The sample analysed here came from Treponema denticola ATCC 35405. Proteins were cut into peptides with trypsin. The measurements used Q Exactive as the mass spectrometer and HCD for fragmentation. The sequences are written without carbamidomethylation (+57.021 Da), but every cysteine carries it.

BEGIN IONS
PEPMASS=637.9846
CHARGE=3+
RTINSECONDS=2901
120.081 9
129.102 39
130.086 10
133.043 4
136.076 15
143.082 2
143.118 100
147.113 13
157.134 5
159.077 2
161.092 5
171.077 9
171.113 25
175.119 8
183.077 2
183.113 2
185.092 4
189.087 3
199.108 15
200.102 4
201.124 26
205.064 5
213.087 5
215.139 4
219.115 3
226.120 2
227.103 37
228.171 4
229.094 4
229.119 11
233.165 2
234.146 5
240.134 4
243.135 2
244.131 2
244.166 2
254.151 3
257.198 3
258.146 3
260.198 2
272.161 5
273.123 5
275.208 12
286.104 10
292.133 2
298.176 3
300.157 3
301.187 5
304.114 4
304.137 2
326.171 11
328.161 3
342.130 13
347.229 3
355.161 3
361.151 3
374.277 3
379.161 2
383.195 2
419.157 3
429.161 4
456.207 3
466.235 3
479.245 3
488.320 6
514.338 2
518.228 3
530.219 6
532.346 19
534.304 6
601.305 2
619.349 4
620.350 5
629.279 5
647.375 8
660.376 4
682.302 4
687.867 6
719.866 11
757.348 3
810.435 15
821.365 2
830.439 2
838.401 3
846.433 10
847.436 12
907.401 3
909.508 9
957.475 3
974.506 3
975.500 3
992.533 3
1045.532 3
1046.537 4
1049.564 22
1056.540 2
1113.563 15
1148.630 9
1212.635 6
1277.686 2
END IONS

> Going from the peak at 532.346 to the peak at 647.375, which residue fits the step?
Gap of 115.029 observed, consistent with residue mass 115.027 for aspartate (D).

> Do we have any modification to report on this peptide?
Yes. The peptide carries the following: oxidation on M10.

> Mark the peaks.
[(147.113, "y1 +K"), (275.208, "y2 +K"), (374.277, "y3 +V"), (532.346, "y5 +GT"), (647.375, "y6 +D"), (810.435, "y7 +Y"), (909.508, "y8 +V"), (1056.540, "y9 +M(ox)"), (1113.563, "y10 +G"), (1212.635, "y11 +V"), (719.866, "y13^2 +PE"), (171.113, "b2 +GI"), (272.161, "b3 +T"), (129.102, "y1-H2O"), (130.086, "y1-NH3"), (257.198, "y2-H2O"), (514.338, "y5-H2O"), (1049.564, "y10-CH4SO"), (1148.630, "y11-CH4SO"), (687.867, "y13-CH4SO^2"), (254.151, "b3-H2O"), (456.207, "b5-H2O"), (682.302, "b7-H2O"), (838.401, "b9-H2O"), (143.118, "a2"), (244.166, "a3"), (240.134, "internal GTV-H2O"), (258.146, "internal GTV"), (286.104, "internal TSD-H2O"), (304.114, "internal TSD"), (326.171, "internal PEV"), (342.130, "internal DPE"), (383.195, "internal PEVG"), (429.161, "internal SDPE"), (136.076, "immonium Y")]

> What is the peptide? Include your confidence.
GITSDPEVGM(ox)VYDGTVKK
Assignment confidence: 0.99
Further peaks fit a co-eluting peptide: DIAQGEGDLTVR, charge 2, m/z 637.32; its peaks: y1 175.119, b2 229.119, b3 300.157, y4 488.320, y8 846.433, y10 1045.532